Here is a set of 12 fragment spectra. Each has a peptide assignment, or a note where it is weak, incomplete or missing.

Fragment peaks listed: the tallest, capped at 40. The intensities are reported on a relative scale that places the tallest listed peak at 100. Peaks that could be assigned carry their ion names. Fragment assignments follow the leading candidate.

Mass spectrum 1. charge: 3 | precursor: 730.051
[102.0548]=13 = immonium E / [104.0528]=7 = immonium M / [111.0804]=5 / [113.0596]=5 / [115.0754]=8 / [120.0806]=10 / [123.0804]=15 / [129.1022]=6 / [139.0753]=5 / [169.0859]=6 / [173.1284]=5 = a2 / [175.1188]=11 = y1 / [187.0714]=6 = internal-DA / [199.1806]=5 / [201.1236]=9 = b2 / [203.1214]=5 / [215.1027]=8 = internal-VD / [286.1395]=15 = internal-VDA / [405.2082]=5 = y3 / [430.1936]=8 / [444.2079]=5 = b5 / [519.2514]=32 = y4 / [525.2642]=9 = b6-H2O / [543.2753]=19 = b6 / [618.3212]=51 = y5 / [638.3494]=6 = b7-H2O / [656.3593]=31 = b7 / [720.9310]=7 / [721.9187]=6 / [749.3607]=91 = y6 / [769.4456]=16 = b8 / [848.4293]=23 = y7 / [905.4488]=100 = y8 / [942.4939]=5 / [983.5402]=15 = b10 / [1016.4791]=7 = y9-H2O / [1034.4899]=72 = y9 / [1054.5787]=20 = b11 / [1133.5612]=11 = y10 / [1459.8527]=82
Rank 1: LSDGAVLIVDAVEGVMVNTER picked at isotope +1 [0.99]
PTMs: none
Molecular formula: C93H159N25O33S
Explained intensity: 77%
Residues whose order the peaks leave open: L1-S2, D3-A5, V9-D10, T19-E20

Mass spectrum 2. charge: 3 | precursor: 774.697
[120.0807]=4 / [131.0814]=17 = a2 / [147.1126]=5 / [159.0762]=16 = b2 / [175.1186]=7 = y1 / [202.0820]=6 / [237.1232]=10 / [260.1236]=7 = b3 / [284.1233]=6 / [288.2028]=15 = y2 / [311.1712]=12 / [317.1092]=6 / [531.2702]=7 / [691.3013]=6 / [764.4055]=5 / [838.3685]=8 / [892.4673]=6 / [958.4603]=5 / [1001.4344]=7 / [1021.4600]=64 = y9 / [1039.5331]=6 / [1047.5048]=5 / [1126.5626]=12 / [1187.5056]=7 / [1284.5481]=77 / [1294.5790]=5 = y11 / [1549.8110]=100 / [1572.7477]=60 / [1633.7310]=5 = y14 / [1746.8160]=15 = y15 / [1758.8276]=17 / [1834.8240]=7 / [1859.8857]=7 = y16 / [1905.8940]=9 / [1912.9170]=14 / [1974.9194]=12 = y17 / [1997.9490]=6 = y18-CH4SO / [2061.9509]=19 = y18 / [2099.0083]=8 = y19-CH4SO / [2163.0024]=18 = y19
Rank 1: SATSDILTTHC[+57.0215]IPSAM[+15.9949]SEDLR picked at isotope +1 [0.98]
PTMs: carbamidomethylation on C11 and oxidation on M16
Molecular formula: C94H157N27O37S2
Explained intensity: 35%
Residues whose order the peaks leave open: S1-A2, T8-H10, C11-I12, P13-D19

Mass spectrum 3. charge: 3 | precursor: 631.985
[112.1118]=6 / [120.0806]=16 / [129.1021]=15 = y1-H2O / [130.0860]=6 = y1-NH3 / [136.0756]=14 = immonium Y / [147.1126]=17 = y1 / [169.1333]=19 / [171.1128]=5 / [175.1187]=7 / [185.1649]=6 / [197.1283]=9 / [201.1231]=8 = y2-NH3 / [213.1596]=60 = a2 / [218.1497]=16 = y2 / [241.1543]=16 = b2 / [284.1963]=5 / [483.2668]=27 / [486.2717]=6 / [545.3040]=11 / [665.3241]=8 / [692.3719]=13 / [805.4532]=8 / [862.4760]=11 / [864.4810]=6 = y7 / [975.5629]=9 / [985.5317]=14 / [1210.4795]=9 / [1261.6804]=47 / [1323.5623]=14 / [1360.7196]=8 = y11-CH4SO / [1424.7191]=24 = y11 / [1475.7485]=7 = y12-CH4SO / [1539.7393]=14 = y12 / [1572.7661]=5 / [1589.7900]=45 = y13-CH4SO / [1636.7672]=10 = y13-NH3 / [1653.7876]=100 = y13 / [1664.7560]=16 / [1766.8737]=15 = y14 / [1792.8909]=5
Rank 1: [+26.0157]-TLNDM[+15.9949]RQEYEQLIAK [0.70]

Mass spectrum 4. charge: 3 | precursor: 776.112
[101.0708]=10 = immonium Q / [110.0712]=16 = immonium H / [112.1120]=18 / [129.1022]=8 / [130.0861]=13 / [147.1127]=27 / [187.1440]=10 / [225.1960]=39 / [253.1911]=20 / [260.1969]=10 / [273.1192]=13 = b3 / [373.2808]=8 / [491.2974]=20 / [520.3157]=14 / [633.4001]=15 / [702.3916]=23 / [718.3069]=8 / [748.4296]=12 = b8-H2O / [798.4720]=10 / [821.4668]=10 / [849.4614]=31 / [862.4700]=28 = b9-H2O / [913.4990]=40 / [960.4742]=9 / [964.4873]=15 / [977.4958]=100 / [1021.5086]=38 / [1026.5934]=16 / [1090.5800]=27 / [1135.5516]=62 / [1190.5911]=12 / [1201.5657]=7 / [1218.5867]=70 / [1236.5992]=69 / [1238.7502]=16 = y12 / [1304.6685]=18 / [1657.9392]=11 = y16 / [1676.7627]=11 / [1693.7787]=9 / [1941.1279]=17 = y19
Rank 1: SGQIGILPNHAPIATAVDIGILR [0.25] / NITNC[+57.0215]NLSAELVLLLRELLK [0.05]

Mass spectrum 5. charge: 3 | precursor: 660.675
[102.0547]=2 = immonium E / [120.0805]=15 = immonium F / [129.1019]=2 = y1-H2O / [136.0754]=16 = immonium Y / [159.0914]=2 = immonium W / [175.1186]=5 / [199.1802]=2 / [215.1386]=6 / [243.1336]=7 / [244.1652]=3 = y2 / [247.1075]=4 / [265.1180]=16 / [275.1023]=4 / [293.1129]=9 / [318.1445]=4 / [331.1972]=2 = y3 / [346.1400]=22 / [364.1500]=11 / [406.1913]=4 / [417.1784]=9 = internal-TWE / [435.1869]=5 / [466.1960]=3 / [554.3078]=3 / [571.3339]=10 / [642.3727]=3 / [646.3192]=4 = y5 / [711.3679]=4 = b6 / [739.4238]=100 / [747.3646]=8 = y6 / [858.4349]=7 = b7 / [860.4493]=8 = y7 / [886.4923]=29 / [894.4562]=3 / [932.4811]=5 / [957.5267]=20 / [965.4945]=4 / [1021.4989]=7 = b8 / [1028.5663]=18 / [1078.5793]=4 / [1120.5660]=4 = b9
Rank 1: [+26.0157]-KAQVEEFYVITWESPK [0.40]

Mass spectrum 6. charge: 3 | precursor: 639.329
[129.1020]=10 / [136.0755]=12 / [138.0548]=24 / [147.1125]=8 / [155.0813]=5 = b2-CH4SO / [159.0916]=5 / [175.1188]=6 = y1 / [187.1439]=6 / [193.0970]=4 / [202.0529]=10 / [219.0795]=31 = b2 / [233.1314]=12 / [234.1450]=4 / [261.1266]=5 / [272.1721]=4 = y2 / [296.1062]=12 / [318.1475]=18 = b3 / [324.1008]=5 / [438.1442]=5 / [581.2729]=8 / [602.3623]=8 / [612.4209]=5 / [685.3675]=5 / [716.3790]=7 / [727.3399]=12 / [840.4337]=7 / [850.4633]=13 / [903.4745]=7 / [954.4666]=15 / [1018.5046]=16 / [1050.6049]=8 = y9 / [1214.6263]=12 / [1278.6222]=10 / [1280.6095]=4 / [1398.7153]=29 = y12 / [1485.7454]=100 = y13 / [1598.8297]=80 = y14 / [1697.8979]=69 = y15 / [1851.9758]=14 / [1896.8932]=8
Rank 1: AM[+15.9949]VLSGQM[+31.9898]PVESLPRPR [0.40]

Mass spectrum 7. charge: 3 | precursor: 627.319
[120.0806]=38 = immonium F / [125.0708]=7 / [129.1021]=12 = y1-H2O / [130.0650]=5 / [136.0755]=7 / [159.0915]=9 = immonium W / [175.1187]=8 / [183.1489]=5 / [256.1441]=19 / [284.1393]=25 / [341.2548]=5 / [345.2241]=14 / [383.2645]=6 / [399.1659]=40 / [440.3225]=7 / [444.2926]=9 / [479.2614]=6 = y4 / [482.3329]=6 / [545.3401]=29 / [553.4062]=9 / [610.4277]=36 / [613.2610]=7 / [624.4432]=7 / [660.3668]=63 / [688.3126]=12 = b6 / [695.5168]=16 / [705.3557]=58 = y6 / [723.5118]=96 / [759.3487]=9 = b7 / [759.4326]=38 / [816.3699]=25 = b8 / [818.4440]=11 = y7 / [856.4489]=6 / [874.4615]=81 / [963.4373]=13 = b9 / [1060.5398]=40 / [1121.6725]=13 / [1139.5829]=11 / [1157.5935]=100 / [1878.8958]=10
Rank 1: [+42.0106]-WAM[+15.9949]LGAAGFVIPEAFNK [0.30] / [+42.0106]-W[+15.9949]AMLGAAGFVIPEAFNK [0.05]

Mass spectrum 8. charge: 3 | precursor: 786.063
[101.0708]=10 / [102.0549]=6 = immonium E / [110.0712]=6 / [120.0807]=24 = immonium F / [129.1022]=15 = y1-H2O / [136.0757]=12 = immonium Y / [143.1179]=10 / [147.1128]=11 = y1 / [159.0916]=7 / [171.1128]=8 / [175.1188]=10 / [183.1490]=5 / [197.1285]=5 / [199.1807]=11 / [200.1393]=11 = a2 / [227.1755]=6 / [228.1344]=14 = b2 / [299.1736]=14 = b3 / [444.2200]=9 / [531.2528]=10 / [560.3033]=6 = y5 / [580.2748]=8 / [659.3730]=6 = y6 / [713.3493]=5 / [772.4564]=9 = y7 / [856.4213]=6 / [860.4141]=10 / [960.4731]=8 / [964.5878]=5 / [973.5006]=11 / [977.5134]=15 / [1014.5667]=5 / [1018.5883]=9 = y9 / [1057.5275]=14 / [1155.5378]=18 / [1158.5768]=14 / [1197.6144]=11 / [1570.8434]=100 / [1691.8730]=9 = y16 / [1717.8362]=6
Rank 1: NLATYTPSVDM[+15.9949]GAFVIVVNAEK picked at isotope +1 [0.85]
PTMs: oxidation on M11
Molecular formula: C105H167N25O34S
Explained intensity: 31%
Residues whose order the peaks leave open: N1-L2, T4-T6, P7-A13, F14-V15, V18-E21

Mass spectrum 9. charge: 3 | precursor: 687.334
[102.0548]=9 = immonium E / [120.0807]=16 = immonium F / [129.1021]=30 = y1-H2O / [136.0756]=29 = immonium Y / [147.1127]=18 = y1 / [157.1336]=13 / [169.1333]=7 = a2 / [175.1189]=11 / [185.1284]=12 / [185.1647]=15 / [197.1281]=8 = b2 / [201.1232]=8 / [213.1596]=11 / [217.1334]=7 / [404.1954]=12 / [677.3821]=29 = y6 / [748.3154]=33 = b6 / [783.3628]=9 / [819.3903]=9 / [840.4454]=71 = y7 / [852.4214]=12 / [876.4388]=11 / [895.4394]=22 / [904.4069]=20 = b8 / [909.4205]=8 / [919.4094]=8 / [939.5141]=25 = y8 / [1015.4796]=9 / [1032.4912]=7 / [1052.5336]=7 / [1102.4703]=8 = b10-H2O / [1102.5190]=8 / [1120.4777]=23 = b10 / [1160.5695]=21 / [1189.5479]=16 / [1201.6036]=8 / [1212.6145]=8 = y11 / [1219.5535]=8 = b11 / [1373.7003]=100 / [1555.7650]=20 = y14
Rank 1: VPFC[+57.0215]PM[+15.9949]VGSEVYSSEVKK picked at isotope +1 [0.95]
PTMs: carbamidomethylation on C4 and oxidation on M6
Molecular formula: C91H143N21O29S2
Explained intensity: 51%
Residues whose order the peaks leave open: V1-P2, F3-C4, P5-M6, S9-E10, S13-K17

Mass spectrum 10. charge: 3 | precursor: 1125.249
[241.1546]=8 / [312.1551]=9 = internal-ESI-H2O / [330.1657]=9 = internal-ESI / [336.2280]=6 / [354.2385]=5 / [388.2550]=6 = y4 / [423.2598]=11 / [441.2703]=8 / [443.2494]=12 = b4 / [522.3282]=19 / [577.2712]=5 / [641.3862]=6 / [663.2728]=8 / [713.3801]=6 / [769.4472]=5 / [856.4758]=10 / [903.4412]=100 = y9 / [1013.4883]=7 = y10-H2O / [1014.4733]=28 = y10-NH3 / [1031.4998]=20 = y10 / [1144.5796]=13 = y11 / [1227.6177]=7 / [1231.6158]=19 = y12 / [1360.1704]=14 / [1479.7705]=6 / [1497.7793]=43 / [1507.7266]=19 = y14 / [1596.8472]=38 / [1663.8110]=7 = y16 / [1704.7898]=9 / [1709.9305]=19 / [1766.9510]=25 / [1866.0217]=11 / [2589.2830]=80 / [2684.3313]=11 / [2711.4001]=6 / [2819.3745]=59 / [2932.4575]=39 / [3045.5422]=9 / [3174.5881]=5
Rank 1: [+27.9949]-ITLSVTQSKPQTGEVIGVFESIQPSDTDLGAK [0.20] / IT[+27.9949]LSVTQSKPQTGEVIGVFESIQPSDTDLGAK [0.10] / ITLS[+27.9949]VTQSKPQTGEVIGVFESIQPSDTDLGAK [0.05]

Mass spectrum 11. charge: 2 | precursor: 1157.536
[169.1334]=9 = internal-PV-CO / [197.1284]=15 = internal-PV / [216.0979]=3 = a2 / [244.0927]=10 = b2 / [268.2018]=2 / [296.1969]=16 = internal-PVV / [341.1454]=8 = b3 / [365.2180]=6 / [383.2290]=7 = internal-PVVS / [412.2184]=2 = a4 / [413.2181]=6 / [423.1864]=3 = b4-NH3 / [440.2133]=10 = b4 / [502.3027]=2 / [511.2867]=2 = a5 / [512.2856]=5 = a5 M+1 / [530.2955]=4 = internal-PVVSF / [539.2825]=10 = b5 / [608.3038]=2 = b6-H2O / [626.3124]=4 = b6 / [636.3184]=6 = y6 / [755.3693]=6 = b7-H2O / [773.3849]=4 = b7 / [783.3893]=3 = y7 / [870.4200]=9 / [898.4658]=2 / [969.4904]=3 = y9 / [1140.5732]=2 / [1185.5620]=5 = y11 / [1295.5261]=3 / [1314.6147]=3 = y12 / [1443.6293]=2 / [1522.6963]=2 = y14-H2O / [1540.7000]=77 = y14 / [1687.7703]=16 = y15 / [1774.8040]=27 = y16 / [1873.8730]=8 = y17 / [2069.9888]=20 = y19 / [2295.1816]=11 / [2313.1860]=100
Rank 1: NEPVVSFPEESEVSFSTSDVK picked at isotope +1 [0.90]
PTMs: none
Molecular formula: C101H153N23O39
Explained intensity: 67%
Residues whose order the peaks leave open: N1-E2, P8-E9, S11-E12, V13-S14, S16-K21

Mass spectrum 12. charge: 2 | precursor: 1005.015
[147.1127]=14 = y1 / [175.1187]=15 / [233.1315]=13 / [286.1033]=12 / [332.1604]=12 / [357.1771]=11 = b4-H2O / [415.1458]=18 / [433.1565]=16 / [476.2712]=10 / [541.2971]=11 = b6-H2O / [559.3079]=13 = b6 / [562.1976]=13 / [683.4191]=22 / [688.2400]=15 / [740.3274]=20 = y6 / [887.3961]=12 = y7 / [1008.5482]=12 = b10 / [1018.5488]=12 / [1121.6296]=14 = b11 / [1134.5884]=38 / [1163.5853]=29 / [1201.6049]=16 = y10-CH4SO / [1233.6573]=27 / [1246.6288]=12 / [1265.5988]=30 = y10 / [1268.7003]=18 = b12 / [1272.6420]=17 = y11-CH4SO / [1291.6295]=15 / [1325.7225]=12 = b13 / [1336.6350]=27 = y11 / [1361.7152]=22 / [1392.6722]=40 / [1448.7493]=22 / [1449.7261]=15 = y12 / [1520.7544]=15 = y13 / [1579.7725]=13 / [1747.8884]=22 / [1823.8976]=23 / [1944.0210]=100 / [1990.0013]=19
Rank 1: TTTALAIAHQLFGPEM[+15.9949]YK picked at isotope +1 [0.98]
PTMs: oxidation on M16
Molecular formula: C91H142N22O27S
Explained intensity: 32%
Residues whose order the peaks leave open: T1-L5, H9-Q10, P14-Y17

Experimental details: The sample derives from Nicotiana benthamiana. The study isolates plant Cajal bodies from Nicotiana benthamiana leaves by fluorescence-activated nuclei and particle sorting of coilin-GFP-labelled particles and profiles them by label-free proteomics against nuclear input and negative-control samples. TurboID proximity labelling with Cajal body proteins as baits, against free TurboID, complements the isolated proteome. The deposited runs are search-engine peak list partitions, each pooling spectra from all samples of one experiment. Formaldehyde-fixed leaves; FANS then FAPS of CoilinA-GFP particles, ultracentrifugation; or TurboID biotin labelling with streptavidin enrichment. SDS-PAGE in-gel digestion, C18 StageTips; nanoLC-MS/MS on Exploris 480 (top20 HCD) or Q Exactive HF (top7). Peptides were generated by digestion with trypsin. Where isotope peaks gave a fragment's charge, it was converted to its singly charged m/z.